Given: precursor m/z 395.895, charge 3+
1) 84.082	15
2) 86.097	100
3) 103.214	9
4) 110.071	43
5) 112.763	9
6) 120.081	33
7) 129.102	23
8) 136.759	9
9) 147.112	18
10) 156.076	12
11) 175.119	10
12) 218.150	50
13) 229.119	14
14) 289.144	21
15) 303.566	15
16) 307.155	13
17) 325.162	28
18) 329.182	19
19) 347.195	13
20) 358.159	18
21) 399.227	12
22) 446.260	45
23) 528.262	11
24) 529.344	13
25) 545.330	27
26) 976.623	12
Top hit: LEDVALVVEAK
Est. probability: 99%
Lower-ranked matches: none close
Modifications: none; Calculated monoisotopic mass: 1184.6653 Da; Protein: Xaa-Pro aminopeptidase 2 (XPNPEP2, E1B735); Organism: Bos taurus; Precursor neutral mass: 1184.663 Da
Ions assigned:
84.082: K-17 immonium
86.097: L/I immonium
129.102: y1-18
147.112: y1
218.150: y2
229.119: VE internal
329.182: y3-18
347.195: y3
358.159: b3
399.227: DVAL internal
446.260: y4
528.262: b5
545.330: y5

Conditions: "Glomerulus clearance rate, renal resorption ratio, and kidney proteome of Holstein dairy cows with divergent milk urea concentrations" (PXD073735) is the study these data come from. The biological source of the sample is Bos taurus. Recorded for this sample: strain: German Holstein; material: kidney cortex and medulla; medium: total mixed ration, 15% crude protein. Enzyme used for proteolysis: trypsin. Acquisition was done on Q Exactive HF.